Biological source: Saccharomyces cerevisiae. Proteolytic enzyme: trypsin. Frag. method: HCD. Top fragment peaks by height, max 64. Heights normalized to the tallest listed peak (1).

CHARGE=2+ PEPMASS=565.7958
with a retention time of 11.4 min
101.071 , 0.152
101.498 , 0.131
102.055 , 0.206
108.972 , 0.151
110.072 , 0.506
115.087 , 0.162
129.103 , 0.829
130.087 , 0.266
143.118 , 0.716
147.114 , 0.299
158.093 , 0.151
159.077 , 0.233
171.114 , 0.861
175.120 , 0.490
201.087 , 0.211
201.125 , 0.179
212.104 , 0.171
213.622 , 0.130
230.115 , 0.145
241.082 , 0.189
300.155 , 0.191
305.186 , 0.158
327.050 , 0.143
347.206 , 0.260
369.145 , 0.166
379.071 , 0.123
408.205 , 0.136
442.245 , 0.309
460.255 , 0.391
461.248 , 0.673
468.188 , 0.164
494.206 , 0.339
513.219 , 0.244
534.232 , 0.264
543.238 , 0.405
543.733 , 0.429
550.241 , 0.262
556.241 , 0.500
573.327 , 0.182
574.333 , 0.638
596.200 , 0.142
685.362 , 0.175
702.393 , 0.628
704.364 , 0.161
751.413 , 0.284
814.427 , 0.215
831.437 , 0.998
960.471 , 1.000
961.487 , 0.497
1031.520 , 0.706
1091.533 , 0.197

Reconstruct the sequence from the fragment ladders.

Precursor m/z 565.7958 at 2+ works out to 1129.577 Da neutral mass.

With water plus a proton (19.018) as the starting point, the y ladder from the C-terminus reads:
y1 175.120: +156.102 = R
y3 347.206: +172.086 = a mass that would fit A + T
y4 461.248: +114.042 = N
y5 574.333: +113.085 = L/I
y6 702.393: +128.060 = Q
y7 831.437: +129.044 = E
y8 960.471: +129.034 = E
y9 1031.520: +71.049 = A
Spacing between the final y ion and MH+: 99.06 = V

From the N-terminus, the b series, with one proton (1.007) as its origin:
b2 171.114: +170.107 = a mass that would fit A + V, or G + L/I
b3 300.155: +129.041 = E

Partial sequence: VAEEQLN[gap 172.086]R. L is written for L/I.

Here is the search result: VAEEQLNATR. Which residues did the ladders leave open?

AT accounts for the 172.086 gap (calc. 172.085).
The whole peptide comes to 1129.573 Da, against 1129.577 measured.

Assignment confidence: 99%
What each peak is: 175.120 y(1) | 347.206 y(3) | 461.248 y(4) | 574.333 y(5) | 702.393 y(6) | 831.437 y(7) | 960.471 y(8) | 1031.520 y(9) | 171.114 b(2) | 300.155 b(3) | 158.093 y(1)-NH3 | 685.362 y(6)-NH3 | 143.118 a(2) | 201.087 internal AE | 101.071 immonium Q | 102.055 immonium E